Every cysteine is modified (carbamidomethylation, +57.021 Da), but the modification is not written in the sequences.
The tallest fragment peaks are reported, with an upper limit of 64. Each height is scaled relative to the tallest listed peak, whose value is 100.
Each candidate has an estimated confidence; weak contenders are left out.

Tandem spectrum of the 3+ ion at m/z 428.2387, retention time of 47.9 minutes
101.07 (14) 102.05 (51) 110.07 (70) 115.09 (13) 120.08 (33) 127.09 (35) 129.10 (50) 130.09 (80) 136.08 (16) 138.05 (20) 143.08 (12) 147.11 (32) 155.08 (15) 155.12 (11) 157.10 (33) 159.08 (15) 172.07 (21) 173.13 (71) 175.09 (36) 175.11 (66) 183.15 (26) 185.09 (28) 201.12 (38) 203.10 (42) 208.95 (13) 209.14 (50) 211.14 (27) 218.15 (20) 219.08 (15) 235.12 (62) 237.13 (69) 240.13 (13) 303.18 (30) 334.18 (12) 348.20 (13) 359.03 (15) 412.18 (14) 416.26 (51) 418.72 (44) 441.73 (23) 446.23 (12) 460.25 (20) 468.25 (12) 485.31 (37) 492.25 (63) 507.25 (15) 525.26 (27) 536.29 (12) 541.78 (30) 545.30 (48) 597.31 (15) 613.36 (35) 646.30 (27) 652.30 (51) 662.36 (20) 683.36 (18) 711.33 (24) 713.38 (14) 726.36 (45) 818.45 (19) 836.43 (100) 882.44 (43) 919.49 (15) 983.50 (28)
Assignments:
303.18  y3+
416.26  y4+
545.30  y5+
836.43  y8+
418.72  y8++
468.25  y9++
211.14  b2+
348.20  b3+
183.15  a2+
334.18  int PHV
102.05  immonium E
110.07  immonium H
Suggested sequence: LPHVPGHELAGR
Confidence: 99%
PTMs: none; Molecular formula: C57H91N19O15; Calculated mass: 1281.6942 Da; Precursor error: +0.1 ppm; Bond coverage: 6 of 11; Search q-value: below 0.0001; Neutral mass: 1281.694 Da; Order taken from the database: L1-P2, P5-H7, A10-R12

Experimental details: Enzyme: trypsin. Measured on Orbitrap Exploris 480 (HCD).